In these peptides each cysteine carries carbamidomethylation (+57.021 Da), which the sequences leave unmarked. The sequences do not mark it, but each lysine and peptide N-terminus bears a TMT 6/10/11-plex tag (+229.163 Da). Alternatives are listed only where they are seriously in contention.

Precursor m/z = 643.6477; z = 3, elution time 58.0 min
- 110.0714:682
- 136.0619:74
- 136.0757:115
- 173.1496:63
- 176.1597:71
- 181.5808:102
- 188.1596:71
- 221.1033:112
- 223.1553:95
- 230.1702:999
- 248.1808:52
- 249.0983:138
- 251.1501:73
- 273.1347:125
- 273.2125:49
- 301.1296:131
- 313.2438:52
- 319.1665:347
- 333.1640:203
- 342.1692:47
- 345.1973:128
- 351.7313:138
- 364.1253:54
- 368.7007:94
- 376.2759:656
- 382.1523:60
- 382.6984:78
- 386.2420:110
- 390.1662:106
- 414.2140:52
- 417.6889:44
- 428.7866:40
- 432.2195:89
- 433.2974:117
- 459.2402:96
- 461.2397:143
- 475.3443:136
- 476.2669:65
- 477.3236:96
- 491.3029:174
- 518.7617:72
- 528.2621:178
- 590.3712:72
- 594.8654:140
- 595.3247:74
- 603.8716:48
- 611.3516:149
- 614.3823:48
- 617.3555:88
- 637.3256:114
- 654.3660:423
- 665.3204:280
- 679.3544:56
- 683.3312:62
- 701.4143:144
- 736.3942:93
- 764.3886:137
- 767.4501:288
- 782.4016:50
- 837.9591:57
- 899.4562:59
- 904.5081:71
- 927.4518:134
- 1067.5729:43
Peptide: DNS[+79.9663]HVYHLYDK, firm, 99%
Calculated mass: 1927.9235 Da | Mass error: -1.2 ppm | Intensity explained: 58% | Species: Plasmodium falciparum
Interpreted peaks:
110.0714,H immonium
136.0757,Y immonium
223.1553,int(HL-CO)
230.1702,intact tag
251.1501,int(HL)
273.1347,int(YH-CO)
301.1296,int(YH)
333.1640,b4-H3PO4++
345.1973,b1+
376.2759,y1+
382.1523,b4++
382.6984,b5-H3PO4++
414.2140,int(YHL)
459.2402,b2+
491.3029,y2+
528.2621,b3-H3PO4+
654.3660,y3+
665.3204,b4-H3PO4+
764.3886,b5-H3PO4+
767.4501,y4+
904.5081,y5+
927.4518,b6-H3PO4+
1067.5729,y6+

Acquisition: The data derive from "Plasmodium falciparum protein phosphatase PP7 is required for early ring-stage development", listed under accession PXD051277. Organism of origin: Plasmodium falciparum 3D7. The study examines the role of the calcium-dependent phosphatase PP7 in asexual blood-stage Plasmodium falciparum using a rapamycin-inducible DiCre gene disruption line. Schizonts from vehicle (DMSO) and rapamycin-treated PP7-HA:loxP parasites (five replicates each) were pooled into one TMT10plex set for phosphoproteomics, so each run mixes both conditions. Proteins were proteolysed with trypsin. The fragmentation method was HCD, and the measurements were made on Orbitrap Eclipse.